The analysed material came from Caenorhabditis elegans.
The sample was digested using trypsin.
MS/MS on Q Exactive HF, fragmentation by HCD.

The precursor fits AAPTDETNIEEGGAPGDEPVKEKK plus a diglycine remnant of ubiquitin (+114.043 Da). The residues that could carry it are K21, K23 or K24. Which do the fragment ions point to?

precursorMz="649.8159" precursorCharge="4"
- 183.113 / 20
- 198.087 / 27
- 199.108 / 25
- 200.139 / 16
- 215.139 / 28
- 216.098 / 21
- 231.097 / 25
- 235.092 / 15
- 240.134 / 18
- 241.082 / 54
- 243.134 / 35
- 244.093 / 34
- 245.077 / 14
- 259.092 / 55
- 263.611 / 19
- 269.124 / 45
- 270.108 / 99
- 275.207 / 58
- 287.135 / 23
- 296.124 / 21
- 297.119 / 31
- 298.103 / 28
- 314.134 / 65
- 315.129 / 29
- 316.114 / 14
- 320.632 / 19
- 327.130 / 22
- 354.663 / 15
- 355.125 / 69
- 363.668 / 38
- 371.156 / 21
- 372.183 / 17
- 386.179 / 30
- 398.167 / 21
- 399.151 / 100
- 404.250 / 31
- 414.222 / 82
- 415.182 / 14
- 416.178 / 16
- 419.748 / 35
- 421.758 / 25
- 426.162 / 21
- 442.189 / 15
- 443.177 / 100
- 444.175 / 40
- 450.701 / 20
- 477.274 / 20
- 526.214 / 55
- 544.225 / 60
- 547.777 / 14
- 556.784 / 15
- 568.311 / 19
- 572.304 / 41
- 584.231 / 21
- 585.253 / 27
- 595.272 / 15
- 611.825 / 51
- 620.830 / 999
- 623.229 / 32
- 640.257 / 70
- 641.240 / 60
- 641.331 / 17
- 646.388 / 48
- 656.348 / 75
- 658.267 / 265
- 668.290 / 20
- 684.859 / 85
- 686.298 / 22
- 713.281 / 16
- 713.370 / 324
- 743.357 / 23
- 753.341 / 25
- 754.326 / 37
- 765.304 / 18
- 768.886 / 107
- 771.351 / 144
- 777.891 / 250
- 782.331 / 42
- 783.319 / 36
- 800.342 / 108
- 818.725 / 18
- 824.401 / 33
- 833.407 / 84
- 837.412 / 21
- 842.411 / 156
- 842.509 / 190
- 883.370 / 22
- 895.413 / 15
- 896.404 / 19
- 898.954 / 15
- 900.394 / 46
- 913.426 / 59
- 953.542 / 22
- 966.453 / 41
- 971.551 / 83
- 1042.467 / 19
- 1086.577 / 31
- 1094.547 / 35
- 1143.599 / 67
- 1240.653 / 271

The ion evidence from y2 at 275.207 and y3 at 404.250 matches a modified K21 and not a modification on K23. The ions y2 at 275.207 and y3 at 404.250 fit K21 and not K24. The modification is placed on K21, which gives AAPTDETNIEEGGAPGDEPVK[GG]EKK.

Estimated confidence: very strong
Assignments:
* 198.087 = int(TN-H2O)
* 199.108 = int(PT)
* 215.139 = int(IE-CO)
* 216.098 = int(TN)
* 231.097 = int(ET)
* 240.134 = b3
* 241.082 = int(EE-H2O)
* 243.134 = int(IE)
* 244.093 = int(EGG)
* 245.077 = int(DE)
* 259.092 = int(EE)
* 270.108 = int(PGD)
* 275.207 = y2
* 296.124 = int(PTD-H2O)
* 298.103 = int(EEG-H2O)
* 314.134 = int(PTD)
* 315.129 = int(EGGA)
* 316.114 = int(EEG)
* 399.151 = int(PGDE)
* 404.250 = y3
* 414.222 = y10^3
* 421.758 = y6^2
* 443.177 = int(PTDE)
* 477.274 = y7-H2O^2
* 544.225 = int(PTDET)
* 568.311 = int(EPVK[GG])
* 572.304 = y9^2
* 585.253 = b6
* 595.272 = int(PGDEPV)
* 611.825 = y10-H2O^2
* 620.830 = y10^2
* 646.388 = y4
* 656.348 = y11^2
* 658.267 = int(PTDETN)
* 668.290 = b7-H2O
* 684.859 = y12^2
* 686.298 = b7
* 713.370 = y13^2
* 768.886 = y14-H2O^2
* 777.891 = y14^2
* 782.331 = b8-H2O
* 783.319 = b8-NH3
* 800.342 = b8
* 818.725 = y22^3
* 833.407 = y15-H2O^2
* 842.411 = y15^2
* 842.509 = y6
* 895.413 = b9-H2O
* 896.404 = b9-NH3
* 898.954 = y16^2
* 913.426 = b9
* 953.542 = y7-H2O
* 971.551 = y7
* 1042.467 = b10
* 1086.577 = y8
* 1143.599 = y9
* 1240.653 = y10